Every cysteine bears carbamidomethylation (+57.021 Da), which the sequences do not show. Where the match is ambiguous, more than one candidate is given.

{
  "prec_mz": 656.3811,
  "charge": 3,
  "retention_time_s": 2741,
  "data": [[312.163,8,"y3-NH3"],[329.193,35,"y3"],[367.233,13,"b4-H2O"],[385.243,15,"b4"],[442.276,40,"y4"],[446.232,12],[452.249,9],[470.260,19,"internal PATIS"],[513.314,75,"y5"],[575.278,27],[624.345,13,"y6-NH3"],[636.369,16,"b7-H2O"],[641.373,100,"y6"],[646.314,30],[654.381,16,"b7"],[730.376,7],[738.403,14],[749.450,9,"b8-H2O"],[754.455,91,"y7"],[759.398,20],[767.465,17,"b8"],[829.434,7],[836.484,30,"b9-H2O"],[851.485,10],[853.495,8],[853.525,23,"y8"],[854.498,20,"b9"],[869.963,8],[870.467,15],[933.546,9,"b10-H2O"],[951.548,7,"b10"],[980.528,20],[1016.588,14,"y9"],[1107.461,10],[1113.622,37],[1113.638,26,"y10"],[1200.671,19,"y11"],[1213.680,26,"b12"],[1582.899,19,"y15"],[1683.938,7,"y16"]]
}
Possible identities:
- LGLTPATISPYVIQALGPR, 99%
PTMs: none
Molecular formula: C91H151N23O25
Share of listed intensity explained: 74%
Bond coverage: 12 of 18
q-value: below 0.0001
Organism: Caulobacter vibrioides
Observed mass: 1966.121 Da
Residues the ladder does not order: L1-L3, P5-T7, G17-R19

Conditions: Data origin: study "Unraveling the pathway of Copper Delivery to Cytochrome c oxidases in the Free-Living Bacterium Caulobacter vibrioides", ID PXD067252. The biological material was derived from Caulobacter vibrioides NA1000. Experimental condition: strain: NA1000; material: whole cells. For digestion, trypsin was used. Which instrument? timsTOF Pro.